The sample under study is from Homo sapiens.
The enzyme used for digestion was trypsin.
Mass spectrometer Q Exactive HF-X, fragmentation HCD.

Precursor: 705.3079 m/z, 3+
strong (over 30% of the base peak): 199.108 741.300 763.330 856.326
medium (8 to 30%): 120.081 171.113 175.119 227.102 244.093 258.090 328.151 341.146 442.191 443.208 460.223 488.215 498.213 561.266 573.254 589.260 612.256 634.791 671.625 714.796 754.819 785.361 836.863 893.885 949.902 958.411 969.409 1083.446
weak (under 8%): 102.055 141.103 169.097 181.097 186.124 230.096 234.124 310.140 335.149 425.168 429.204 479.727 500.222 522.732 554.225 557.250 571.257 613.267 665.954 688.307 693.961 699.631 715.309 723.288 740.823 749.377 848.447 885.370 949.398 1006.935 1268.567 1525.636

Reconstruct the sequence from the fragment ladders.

The precursor is at m/z 705.3079, its charge is 3+, and its neutral mass is 2112.902 Da.

The y series goes from the C-terminus, and its starting value is water plus a proton (19.018):
y1 175.119: +156.101 = R
y2 335.149: +160.030 = C(+57.02)
y3 498.213: +163.064 = Y
y4 612.256: +114.043 = N
y5 741.300: +129.044 = E
y6 856.326: +115.026 = D
y7 969.409: +113.083 = L/I
y8 1083.446: +114.037 = N
y9 1268.567: +185.121 = K(+57.02)
Last y ion to MH+: 845.34 = a stretch that the mass alone does not identify

b ions: N-terminus first, starting mass one proton (1.007):
b2 199.108: +198.101 = maybe P + T; order not shown
b3 328.151: +129.043 = E
b4 442.191: +114.040 = N
b5 589.260: +147.069 = F

Between the cleavages of b 589.260 and y 1268.567, by the precursor mass: 257.09 = maybe C(+57.02) + P, or E + Q; order not shown

That gives <198.101>ENF<257.09>K[+57.0215]NLDENYC[+57.0215]R; these steps do not settle the rest. Each L may be isoleucine.

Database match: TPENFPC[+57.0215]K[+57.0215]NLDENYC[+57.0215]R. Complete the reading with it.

198.101 Da is TP, whose residues add up to 198.100.
257.09 Da is PC[+57.0215], whose residues add up to 257.083.
The peptide's calculated mass is 2112.899 Da.

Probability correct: 90%
Interpreted peaks: 175.119: y1+, 335.149: y2+, 498.213: y3+, 612.256: y4+, 741.300: y5+, 856.326: y6+, 969.409: y7+, 1083.446: y8+, 1268.567: y9+, 634.791: y9++, 714.796: y10++, 763.330: y11++, 836.863: y12++, 893.885: y13++, 958.411: y14++, 1006.935: y15++, 671.625: y15+++, 199.108: b2+, 328.151: b3+, 442.191: b4+, 589.260: b5+, 573.254: b9++, 723.288: y5-H2O+, 754.819: y11-NH3++, 885.370: y13-NH3++, 949.398: y14-H2O++, 949.902: y14-NH3++, 181.097: b2-H2O+, 310.140: b3-H2O+, 425.168: b4-NH3+, 571.257: b5-H2O+, 171.113: a2+, 561.266: a5+, 699.631: precursor-NH3+++, 227.102: int PE, 230.096: int PC[+57.0215]-CO, 244.093: int EN, 258.090: int PC[+57.0215], 341.146: int PEN, 443.208: int PC[+57.0215]K[+57.0215], 488.215: int PENF, 557.250: int PC[+57.0215]K[+57.0215]N, 785.361: int PC[+57.0215]K[+57.0215]NLD, 102.055: E immonium, 120.081: F immonium